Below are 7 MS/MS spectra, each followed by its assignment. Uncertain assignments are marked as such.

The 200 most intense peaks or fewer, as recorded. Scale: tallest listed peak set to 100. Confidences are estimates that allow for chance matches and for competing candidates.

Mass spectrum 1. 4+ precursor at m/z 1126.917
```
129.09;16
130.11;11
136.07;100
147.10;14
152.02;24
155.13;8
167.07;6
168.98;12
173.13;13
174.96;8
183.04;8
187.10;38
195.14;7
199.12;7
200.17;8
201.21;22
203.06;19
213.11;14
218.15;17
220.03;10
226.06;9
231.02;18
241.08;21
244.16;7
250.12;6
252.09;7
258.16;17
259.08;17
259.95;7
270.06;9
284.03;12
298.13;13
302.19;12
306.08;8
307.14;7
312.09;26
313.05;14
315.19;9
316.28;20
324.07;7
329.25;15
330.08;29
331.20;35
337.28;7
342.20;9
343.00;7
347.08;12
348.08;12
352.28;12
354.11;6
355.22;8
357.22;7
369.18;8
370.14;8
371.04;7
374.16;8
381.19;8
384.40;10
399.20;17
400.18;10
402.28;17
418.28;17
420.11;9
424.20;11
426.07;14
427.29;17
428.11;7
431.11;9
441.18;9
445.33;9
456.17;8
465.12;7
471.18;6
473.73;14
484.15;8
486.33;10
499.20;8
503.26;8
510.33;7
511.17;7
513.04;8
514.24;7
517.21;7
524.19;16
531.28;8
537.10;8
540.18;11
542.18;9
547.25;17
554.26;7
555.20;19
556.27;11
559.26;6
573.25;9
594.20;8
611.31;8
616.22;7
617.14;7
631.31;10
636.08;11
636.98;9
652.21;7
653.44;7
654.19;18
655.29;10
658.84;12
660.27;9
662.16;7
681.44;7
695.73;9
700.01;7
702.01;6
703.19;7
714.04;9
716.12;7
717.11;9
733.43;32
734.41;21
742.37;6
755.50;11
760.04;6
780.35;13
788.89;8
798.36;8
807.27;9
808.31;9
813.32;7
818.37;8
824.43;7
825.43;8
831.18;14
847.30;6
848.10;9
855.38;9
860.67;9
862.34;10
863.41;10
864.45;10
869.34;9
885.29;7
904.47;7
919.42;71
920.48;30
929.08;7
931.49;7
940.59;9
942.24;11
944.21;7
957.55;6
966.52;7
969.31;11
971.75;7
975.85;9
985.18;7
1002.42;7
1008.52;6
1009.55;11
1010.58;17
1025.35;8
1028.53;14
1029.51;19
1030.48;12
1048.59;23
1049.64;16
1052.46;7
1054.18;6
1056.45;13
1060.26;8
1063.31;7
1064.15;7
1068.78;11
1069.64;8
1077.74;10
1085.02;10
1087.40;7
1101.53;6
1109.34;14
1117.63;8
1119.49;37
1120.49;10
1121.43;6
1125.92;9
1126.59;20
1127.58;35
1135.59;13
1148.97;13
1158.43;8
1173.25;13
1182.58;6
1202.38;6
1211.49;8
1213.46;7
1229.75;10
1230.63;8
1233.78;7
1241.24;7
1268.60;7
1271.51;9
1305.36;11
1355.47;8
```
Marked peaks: no assignments
What it could be: not identified

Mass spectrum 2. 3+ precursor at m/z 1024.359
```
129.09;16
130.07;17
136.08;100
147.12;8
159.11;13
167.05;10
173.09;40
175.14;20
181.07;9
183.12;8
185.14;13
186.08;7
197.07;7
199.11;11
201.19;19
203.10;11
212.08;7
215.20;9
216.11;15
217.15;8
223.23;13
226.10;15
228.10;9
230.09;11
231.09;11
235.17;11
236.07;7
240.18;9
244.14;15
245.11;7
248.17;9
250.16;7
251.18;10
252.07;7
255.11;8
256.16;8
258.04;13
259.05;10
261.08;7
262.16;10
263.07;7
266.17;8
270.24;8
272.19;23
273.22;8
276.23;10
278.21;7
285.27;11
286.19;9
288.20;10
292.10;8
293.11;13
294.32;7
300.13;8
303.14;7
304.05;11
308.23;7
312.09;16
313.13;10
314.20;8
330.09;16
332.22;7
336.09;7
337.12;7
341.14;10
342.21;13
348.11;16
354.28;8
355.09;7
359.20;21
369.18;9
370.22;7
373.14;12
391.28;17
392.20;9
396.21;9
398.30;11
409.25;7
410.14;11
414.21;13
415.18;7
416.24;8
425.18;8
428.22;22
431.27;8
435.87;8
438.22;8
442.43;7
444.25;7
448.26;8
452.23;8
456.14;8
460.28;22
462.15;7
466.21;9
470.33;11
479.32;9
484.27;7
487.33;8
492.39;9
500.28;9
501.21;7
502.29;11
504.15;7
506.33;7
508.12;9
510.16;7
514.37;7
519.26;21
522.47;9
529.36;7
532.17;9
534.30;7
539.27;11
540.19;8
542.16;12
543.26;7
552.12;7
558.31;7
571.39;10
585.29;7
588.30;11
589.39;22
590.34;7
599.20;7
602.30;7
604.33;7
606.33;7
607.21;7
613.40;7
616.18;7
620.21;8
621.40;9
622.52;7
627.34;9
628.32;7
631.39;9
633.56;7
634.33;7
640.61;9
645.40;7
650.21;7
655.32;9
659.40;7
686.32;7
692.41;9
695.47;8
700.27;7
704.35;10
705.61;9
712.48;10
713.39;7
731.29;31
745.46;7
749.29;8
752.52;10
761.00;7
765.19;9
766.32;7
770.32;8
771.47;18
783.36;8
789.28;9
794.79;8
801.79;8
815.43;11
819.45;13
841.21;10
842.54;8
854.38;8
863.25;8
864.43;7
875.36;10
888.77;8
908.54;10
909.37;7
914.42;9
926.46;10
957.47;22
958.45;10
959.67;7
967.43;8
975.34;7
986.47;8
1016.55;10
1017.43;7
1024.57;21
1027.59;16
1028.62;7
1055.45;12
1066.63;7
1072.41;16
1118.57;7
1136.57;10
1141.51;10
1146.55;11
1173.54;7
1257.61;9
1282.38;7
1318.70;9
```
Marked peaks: 175.14: y1+ +R; 272.19: y2+ +P; 359.20: y3+ +S; 460.28: y4+ +T; 589.39: y5+ +E; 704.35: y6+ +D; 819.45: y7+ +D; 986.47: y8+ +S(ph); 201.19: b2+ +SI; 288.20: b3+ +S; 416.24: b4+ +Q; 770.32: b15++; 342.21: y3-NH3+; 686.32: y6-H2O+; 183.12: b2-H2O+; 875.36: b9-H2O+; 1257.61: b23-H3PO4++; 173.09: a2+; 136.08: imm. Y
What it could be:
  SISQSSTDSYSS(ph)AASYTDS(ph)S(ph)DDETSPR | very low
  SISQS(ph)STDSYSS(ph)AASYTDSS(ph)DDETSPR | very low
  SISQSSTDS(ph)YSS(ph)AASYTDSS(ph)DDETSPR | very low
  SISQSS(ph)TDSYSS(ph)AASYTDSS(ph)DDETSPR | very low
The fragments leave the site open.

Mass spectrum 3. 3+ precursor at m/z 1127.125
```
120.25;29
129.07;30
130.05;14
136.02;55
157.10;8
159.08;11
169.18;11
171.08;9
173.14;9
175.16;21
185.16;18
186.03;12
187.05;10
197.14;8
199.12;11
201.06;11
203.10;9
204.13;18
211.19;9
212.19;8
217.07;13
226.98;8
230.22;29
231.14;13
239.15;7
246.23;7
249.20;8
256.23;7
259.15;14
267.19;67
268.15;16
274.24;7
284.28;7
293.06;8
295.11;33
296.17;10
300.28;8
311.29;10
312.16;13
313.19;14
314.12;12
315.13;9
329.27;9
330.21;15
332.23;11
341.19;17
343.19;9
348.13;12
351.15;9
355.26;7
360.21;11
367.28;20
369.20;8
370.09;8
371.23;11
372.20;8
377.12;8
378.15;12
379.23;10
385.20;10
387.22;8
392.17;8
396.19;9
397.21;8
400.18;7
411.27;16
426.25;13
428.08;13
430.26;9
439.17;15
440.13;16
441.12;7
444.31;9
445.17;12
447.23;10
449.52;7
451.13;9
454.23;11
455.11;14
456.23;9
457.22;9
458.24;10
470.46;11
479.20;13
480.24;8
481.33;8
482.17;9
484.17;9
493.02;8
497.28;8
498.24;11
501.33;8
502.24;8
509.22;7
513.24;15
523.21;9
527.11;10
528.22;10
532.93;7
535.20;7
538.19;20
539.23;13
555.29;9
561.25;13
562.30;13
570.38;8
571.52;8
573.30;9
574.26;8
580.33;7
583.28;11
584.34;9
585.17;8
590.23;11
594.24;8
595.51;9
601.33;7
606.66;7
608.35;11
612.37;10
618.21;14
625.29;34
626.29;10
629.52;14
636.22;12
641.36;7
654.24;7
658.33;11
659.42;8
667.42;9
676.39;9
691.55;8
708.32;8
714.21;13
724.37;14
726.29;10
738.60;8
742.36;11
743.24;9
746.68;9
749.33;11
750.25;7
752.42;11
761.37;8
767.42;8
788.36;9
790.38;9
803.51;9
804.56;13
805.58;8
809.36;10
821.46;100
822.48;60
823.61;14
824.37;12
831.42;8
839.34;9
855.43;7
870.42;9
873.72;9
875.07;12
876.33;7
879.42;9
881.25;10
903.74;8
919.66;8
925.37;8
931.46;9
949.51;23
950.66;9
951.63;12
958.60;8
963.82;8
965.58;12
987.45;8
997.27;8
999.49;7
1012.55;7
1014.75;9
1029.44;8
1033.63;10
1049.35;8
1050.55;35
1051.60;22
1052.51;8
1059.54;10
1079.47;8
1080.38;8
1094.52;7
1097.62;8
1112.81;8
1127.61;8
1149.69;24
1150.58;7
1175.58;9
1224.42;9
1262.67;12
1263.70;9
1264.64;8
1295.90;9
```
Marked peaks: no assignments
What it could be: no peptide assigned

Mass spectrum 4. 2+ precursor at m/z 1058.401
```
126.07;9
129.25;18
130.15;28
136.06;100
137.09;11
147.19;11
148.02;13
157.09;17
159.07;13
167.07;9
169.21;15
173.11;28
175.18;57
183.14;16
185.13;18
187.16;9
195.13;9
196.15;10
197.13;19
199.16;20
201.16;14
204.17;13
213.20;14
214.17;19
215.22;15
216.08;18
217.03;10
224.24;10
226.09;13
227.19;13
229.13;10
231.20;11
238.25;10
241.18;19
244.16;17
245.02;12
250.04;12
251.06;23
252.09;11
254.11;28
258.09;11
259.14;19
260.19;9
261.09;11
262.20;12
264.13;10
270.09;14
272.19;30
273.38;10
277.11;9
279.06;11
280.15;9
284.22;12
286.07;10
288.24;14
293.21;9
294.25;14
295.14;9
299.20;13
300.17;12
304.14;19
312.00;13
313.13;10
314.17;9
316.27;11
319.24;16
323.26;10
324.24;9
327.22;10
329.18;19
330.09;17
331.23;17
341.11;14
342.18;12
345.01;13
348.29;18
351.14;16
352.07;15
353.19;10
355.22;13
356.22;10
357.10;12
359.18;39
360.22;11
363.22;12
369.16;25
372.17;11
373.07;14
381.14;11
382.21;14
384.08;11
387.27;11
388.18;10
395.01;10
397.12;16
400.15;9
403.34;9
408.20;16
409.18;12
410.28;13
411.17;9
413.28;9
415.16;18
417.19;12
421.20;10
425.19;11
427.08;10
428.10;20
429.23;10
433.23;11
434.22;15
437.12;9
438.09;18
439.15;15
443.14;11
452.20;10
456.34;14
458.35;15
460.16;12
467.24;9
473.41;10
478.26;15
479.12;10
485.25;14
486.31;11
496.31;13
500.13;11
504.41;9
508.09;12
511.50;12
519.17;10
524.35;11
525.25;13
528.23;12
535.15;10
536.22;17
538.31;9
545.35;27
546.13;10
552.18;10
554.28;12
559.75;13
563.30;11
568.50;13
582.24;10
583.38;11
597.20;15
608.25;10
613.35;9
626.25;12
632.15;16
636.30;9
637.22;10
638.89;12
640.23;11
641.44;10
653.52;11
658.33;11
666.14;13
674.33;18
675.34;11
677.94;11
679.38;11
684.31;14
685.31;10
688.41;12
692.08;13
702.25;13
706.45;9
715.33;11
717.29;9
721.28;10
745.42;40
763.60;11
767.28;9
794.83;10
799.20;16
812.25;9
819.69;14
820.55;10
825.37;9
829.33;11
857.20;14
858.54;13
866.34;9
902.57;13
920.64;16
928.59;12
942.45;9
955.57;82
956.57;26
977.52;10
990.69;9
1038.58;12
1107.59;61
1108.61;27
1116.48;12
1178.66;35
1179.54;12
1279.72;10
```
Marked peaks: 175.18: y1+ +R; 304.14: y2+ +E; 417.19: y3+ +I; 545.35: y4+ +Q; 674.33: y5+ +E; 745.42: y6+ +A; 858.54: y7+ +I; 955.57: y8+ +P; 185.13: b2+ +SP; 467.24: b4+ +S(ph)D; 554.28: b5+ +S; 1038.58: y9-H3PO4+; 254.11: b3-H3PO4+; 369.16: b4-H3PO4+; 536.22: b5-H2O+; 715.33: b8-H3PO4+; 157.09: a2+; 956.57: y8+ iso1
What it could be:
  SPS(ph)DSSTAS(ph)T(ph)PIAEQIER | very low
  SPSDS(ph)STAS(ph)T(ph)PIAEQIER | very low
  SPS(ph)DSST(ph)AST(ph)PIAEQIER | very low
  SPS(ph)DSS(ph)TAST(ph)PIAEQIER | very low
The fragments leave the site open.

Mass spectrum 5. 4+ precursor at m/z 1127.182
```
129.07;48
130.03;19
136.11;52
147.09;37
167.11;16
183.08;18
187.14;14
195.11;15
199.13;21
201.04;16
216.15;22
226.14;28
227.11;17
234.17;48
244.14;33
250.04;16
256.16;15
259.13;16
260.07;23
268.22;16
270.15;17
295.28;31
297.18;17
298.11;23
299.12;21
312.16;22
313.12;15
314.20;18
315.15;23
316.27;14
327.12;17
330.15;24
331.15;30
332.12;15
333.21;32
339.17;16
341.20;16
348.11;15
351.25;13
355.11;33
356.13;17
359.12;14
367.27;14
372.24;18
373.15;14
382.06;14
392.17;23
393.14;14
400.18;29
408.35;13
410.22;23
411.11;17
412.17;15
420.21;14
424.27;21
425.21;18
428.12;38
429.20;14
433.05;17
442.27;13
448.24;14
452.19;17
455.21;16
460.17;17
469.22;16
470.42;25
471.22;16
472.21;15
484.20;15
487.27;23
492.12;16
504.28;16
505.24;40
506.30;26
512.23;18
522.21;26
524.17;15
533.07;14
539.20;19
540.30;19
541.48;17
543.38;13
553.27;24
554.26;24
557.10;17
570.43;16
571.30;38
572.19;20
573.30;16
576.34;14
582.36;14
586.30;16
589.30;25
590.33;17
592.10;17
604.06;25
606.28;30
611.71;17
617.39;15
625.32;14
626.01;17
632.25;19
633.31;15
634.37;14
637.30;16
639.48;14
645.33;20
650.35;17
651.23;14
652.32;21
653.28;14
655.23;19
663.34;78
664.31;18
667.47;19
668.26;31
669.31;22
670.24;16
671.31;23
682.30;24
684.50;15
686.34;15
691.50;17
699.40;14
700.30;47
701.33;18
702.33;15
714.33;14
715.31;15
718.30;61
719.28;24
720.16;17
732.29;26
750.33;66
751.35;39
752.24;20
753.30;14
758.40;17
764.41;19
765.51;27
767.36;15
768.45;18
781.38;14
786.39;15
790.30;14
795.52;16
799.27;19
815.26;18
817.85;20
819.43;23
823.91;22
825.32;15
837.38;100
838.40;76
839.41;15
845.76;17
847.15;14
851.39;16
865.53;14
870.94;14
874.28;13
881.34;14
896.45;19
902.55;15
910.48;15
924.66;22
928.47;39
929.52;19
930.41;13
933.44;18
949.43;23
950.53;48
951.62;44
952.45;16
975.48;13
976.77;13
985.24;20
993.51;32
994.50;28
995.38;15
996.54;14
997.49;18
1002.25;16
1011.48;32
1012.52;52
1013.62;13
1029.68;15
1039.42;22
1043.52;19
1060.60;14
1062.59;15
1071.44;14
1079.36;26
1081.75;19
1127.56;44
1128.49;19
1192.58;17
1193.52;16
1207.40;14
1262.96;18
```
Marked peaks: no assignments
What it could be: unidentified

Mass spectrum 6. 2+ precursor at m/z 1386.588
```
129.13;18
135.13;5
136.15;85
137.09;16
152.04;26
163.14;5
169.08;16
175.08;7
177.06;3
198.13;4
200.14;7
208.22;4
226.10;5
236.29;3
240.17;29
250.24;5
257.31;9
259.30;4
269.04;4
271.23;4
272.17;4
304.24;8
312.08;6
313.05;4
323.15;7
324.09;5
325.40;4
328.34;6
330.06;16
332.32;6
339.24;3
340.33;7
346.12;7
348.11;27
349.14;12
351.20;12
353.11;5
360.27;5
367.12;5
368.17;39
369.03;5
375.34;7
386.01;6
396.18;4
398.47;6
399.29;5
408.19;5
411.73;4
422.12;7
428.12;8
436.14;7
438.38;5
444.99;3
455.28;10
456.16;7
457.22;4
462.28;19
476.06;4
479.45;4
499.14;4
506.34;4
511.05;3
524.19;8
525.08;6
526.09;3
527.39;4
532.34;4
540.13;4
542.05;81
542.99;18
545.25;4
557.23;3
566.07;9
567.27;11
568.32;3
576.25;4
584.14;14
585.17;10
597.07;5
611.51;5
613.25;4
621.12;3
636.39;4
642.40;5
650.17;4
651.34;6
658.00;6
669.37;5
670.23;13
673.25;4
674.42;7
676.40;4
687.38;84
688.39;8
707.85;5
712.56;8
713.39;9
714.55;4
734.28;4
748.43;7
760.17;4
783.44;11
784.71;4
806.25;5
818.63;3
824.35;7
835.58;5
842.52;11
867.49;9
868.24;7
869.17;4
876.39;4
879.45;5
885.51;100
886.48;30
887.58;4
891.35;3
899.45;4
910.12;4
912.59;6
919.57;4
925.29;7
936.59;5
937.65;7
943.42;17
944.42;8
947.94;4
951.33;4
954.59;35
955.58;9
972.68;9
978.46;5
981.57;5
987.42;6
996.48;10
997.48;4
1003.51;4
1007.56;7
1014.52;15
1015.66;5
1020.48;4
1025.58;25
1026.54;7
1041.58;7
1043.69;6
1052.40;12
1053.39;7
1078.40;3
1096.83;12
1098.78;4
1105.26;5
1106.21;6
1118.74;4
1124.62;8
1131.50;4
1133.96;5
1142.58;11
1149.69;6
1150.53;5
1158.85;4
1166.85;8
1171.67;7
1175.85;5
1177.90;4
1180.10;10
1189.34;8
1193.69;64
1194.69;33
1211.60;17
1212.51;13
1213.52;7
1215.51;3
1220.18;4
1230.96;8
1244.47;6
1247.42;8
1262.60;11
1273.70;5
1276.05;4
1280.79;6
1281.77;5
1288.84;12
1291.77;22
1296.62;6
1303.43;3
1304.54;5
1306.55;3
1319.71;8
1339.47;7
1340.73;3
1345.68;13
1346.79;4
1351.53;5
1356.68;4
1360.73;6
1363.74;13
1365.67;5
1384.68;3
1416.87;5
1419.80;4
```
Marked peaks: 175.08: y1+ +R; 304.24: y2+ +E; 375.34: y3+ +A; 462.28: y4+ +S; 687.38: y6+ +PQ; 885.51: y8+ +PT; 1052.40: y9+ +S(ph); 1291.77: y12+ +PAA; 200.14: b2+ +AK; 368.17: b4+ +PA; 567.27: b6+ +AQ; 783.44: b8+ +SE; 912.59: b9+ +E; 1041.58: b10+ +E; 1142.58: b11+ +T; 867.49: y8-H2O+; 954.59: y9-H3PO4+; 1025.58: y10-H3PO4+; 1193.69: y12-H3PO4+; 1360.73: y13-H3PO4+; 351.20: b4-NH3+; 636.39: b7-H2O+; 1124.62: b11-H2O+; 1296.62: b13-H2O+; 340.33: a4+; 369.03: b4+ iso1; 568.32: b6+ iso1; 688.39: y6+ iso1; 886.48: y8+ iso1; 955.58: y9-H3PO4+ iso1; 1026.54: y10-H3PO4+ iso1; 1053.39: y9+ iso1
What it could be:
  AKPAAQSEEETATS(ph)PAAS(ph)PTPQSAER | low
  AKPAAQSEEETAT(ph)S(ph)PAASPTPQSAER | very low
  AKPAAQSEEETAT(ph)SPAAS(ph)PTPQSAER | very low
The fragments leave the site open.

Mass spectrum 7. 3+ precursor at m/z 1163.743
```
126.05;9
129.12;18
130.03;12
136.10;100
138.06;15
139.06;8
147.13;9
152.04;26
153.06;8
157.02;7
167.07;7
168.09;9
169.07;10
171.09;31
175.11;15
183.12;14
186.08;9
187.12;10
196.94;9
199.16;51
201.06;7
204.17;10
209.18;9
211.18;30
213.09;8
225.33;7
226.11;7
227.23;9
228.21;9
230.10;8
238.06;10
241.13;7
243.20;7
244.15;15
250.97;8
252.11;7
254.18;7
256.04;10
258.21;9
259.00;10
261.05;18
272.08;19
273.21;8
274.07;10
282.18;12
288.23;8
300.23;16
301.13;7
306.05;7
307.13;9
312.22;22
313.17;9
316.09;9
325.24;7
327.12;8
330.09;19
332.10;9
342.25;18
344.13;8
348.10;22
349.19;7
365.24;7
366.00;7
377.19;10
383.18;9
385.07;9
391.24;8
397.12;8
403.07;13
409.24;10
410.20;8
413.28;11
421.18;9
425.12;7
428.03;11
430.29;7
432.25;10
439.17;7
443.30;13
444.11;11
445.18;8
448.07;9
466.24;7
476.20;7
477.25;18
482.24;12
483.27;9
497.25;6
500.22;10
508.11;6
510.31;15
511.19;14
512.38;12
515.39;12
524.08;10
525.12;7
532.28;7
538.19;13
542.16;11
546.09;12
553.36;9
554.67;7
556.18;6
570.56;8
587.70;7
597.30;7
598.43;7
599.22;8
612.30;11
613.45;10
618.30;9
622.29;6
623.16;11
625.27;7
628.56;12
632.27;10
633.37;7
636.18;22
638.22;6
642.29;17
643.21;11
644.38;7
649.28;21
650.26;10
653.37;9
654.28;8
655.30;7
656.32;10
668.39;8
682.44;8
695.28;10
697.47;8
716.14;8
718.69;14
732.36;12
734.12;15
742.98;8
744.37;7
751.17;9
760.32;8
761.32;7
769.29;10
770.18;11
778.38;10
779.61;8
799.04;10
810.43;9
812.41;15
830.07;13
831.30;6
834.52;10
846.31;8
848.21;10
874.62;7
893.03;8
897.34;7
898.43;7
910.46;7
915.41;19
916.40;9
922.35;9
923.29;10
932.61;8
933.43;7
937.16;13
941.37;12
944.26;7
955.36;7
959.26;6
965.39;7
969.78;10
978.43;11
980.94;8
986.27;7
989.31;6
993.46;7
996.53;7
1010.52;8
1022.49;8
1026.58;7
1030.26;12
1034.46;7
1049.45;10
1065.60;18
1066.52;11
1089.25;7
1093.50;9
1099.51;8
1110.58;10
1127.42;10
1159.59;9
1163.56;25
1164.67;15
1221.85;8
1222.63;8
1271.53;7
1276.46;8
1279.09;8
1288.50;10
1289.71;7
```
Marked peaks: no assignments
What it could be: unknown

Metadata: The origin of the sample is Mus musculus. The instrument was Orbitrap Fusion Lumos. Expect fragment mass errors of up to 0.5 m/z.